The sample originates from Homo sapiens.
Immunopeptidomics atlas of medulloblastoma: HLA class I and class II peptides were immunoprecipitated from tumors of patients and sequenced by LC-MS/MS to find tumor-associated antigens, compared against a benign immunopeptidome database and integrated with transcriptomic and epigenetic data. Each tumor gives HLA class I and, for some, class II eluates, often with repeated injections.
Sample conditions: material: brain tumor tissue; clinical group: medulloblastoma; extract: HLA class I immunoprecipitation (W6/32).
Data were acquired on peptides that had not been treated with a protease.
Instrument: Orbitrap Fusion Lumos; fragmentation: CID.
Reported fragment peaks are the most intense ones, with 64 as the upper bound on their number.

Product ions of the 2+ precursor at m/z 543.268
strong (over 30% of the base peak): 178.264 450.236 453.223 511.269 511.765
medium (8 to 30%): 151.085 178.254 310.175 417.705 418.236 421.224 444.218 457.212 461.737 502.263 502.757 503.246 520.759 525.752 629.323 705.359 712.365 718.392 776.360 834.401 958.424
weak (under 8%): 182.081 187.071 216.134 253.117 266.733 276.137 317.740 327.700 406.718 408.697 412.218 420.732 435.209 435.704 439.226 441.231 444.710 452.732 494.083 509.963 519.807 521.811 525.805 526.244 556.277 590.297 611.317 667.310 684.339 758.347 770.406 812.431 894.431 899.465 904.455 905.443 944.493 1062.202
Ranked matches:
- GESKQVM[Oxidation]KY - 0.99
Mods: oxidation on M7 | Elemental formula: C46H76N12O16S | Calculated mass: 1084.5223 Da | Intensity explained: 42% | Cleavages seen: 7 of 8 | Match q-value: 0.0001 | Source protein: Utrophin (UTRN, P46939) | Protein's organism: Homo sapiens | Residues whose order the peaks leave open: G1-E2
Identified fragments: 182.081 y1, 187.071 b2, 310.175 y2, 406.718 y6^2, 418.236 y7-CH4SO^2, 441.231 y7-H2O^2, 444.218 b8-NH3^2, 450.236 y7^2, 452.732 b8^2, 457.212 y3, 511.269 precursor-CH4SO^2, 556.277 y4, 611.317 b6-H2O, 629.323 b6, 667.310 y5-NH3, 684.339 y5, 712.365 b7-CH4SO, 758.347 b7-H2O, 776.360 b7, 812.431 y6, 899.465 y7, 904.455 b8